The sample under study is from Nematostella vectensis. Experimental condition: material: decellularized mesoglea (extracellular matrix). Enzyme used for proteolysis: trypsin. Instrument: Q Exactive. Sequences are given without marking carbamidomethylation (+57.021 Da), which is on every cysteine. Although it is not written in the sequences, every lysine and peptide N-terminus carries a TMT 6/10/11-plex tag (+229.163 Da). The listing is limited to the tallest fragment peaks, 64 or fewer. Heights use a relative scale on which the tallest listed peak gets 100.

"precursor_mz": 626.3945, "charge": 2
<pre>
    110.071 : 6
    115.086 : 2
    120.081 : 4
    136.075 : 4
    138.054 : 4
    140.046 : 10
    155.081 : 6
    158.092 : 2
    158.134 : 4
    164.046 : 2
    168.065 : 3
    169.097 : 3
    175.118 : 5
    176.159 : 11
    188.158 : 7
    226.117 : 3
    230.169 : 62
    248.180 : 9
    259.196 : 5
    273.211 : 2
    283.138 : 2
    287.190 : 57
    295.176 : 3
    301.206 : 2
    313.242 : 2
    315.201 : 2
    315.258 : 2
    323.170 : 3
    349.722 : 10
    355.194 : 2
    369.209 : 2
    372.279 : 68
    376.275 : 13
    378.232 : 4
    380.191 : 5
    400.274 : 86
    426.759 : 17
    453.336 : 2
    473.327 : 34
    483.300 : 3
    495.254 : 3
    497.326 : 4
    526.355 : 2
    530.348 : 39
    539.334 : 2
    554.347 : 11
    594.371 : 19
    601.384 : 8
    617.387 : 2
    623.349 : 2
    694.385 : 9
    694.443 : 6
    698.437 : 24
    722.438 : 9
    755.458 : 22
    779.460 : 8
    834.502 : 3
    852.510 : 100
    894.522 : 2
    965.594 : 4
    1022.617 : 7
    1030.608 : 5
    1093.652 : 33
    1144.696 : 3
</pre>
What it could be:
#1 GLPGPAGPK (prob. 0.99)
Formula: C52[13C]8H100N12[15N]2O14; Calculated monoisotopic mass: 1250.7753 Da; Cleavages seen: 8 of 8; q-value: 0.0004; Measured neutral mass: 1250.774 Da; Stretches of unproven order: none
Peak annotations: 155.081 is int. PG | 169.097 is int. PA | 226.117 is int. GPA | 230.169 is whole tag | 259.196 is a1 | 283.138 is int. GPAG | 287.190 is b1 | 323.170 is int. PGPA | 349.722 is y5++ | 372.279 is a2 | 376.275 is y1 | 378.232 is y6++ | 380.191 is int. PGPAG | 400.274 is b2 | 426.759 is y7++ | 473.327 is y2 | 483.300 is y8++ | 497.326 is b3 | 526.355 is a4 | 530.348 is y3 | 554.347 is b4 | 601.384 is y4 | 617.387 is prec-H2O++ | 694.443 is a6 | 698.437 is y5 | 722.438 is b6 | 755.458 is y6 | 779.460 is b7 | 852.510 is y7 | 965.594 is y8